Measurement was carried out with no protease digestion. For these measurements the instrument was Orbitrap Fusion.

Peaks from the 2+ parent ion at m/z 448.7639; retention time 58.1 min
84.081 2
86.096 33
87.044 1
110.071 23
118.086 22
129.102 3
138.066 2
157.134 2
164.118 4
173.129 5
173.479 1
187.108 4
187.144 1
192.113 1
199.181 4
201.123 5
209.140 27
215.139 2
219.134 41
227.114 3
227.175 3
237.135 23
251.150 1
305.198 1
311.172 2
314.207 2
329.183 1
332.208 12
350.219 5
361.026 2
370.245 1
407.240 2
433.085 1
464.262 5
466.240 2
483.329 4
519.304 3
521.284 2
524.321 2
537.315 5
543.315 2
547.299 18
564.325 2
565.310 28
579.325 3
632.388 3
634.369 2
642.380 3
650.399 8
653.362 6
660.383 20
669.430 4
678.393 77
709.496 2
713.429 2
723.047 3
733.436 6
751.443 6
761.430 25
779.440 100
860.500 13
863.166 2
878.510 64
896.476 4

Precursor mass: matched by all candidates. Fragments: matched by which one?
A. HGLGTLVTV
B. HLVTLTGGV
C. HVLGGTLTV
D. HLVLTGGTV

Select C (HVLGGTLTV).

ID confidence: 99%
Interpreted peaks: 86.096 -> imm L/I | 110.071 -> imm H | 118.086 -> y1+ | 187.144 -> TL-CO internal | 201.123 -> y2-H2O+ | 209.140 -> a2+ | 215.139 -> TL internal | 219.134 -> y2+ | 237.135 -> b2+ | 314.207 -> y3-H2O+ | 329.183 -> LGGT internal | 332.208 -> b3-H2O+ | 350.219 -> b3+ | 407.240 -> b4+ | 464.262 -> b5+ | 537.315 -> a6+ | 565.310 -> b6+ | 642.380 -> y7-H2O+ | 650.399 -> a7+ | 678.393 -> b7+ | 751.443 -> a8+ | 761.430 -> b8-H2O+ | 779.440 -> b8+